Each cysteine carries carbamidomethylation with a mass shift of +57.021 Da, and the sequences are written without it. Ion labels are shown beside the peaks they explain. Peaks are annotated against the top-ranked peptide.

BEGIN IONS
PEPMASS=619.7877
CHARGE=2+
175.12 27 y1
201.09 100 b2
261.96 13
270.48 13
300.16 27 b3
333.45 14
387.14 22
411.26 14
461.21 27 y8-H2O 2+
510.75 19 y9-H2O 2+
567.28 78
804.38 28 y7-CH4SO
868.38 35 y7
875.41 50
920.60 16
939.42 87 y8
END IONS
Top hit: EAVATM(ox)TESQR
Probability correct: 0.90
Other contenders: none
Elemental formula: C48H83N15O21S; Calculated monoisotopic mass: 1237.5609 Da; Precursor error: -0.0 ppm; Cleavages seen: 4 of 10; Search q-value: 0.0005; Neutral mass: 1237.561 Da; Residues whose order the peaks leave open: E1-A2, T5-Q10

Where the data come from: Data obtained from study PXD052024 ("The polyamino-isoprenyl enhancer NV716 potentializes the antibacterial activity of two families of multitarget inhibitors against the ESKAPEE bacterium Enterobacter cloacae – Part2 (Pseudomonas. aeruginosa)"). The material is from Pseudomonas aeruginosa BWHPSA046. Sample conditions: strain: PAO1; material: total cell lysate; extract: streptavidin enrichment of desthiobiotin-clicked proteins. The digest was prepared with trypsin. Spectrometer: Q Exactive Plus. The peak lists were processed by MaxQuant, which moves fragments of known charge to their 1+ m/z.